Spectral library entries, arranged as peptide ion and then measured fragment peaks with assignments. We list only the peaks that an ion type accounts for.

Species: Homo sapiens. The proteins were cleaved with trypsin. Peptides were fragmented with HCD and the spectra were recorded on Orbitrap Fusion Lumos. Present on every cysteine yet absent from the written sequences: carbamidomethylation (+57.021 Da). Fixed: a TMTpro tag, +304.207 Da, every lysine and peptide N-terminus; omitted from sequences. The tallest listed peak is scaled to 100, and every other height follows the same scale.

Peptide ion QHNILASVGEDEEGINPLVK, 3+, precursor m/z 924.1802
305.214[7.2] [whole tag]
325.186[7.1] [int INP]
342.691[44.1] [b3^2]
380.766[10.1] [y4^2]
399.233[44.2] [b4^2]
431.140[7.5] [int GEDE]
433.272[11.9] [b1]
451.320[77.7] [y1]
455.775[26.5] [b5^2]
491.293[22.7] [b6^2]
525.804[42.6] [b7-18^2]
534.809[11.0] [b7^2]
550.388[53.3] [y2]
570.332[12.0] [b2]
575.338[14.2] [b8-18^2]
612.854[7.0] [b9^2]
663.472[14.6] [y3]
684.374[22.1] [b3]
734.889[14.5] [b11^2]
760.524[100.0] [y4]
769.464[8.3] [a4]
797.458[36.4] [b4]
799.409[9.9] [b12^2]
799.911[11.4] [b12^2 iso1]
863.931[10.1] [b13^2]
874.567[37.7] [y5]
892.442[16.8] [b14^2]
892.943[20.4] [b14^2 iso1]
910.542[39.6] [b5]
981.578[33.8] [b6]
1044.673[7.9] [y7]
1050.600[11.2] [b7-18]
1068.610[11.5] [b7]
1149.667[14.6] [b8-18]
1167.678[9.8] [b8]
Estimated confidence: very strong

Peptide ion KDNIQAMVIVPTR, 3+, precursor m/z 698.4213
175.119[88.3] [y1]
356.192[61.1] [y3-17]
373.219[98.4] [y3]
426.775[91.8] [b2^2]
472.287[44.5] [y4]
483.797[88.0] [b3^2]
540.338[40.7] [b4^2]
585.371[51.3] [y5]
604.368[77.5] [b5^2]
639.887[87.9] [b6^2]
684.439[45.0] [y6]
705.406[86.5] [b7^2]
705.907[91.8] [b7^2 iso1]
754.940[62.0] [b8^2]
755.441[83.5] [b8^2 iso1]
815.479[48.3] [y7]
886.516[100.0] [y8]
1014.574[79.1] [y9]
Estimated confidence: very strong

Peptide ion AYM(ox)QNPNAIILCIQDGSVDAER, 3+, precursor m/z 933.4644
175.119[20.7] [y1]
212.103[37.4] [int NP]
246.127[11.8] [int LC-28]
274.122[10.4] [int LC]
283.140[42.1] [int PNA]
375.198[42.4] [y3]
376.251[14.3] [b1]
396.224[12.9] [int PNAI]
490.225[12.9] [y4]
539.315[24.7] [b2]
686.350[23.8] [b3]
733.347[67.6] [y7]
814.409[21.7] [b4]
848.374[27.3] [y8]
864.454[21.4] [b5-64]
928.452[100.0] [b5]
959.407[11.7] [y9-17]
976.432[36.3] [y9]
1089.516[25.0] [y10]
1210.583[15.0] [b8]
1249.547[50.2] [y11]
1323.670[7.5] [b9]
1324.671[8.4] [b9 iso1]
1362.631[44.1] [y12]
1475.716[30.4] [y13]
1588.798[9.1] [y14]
Estimated confidence: very strong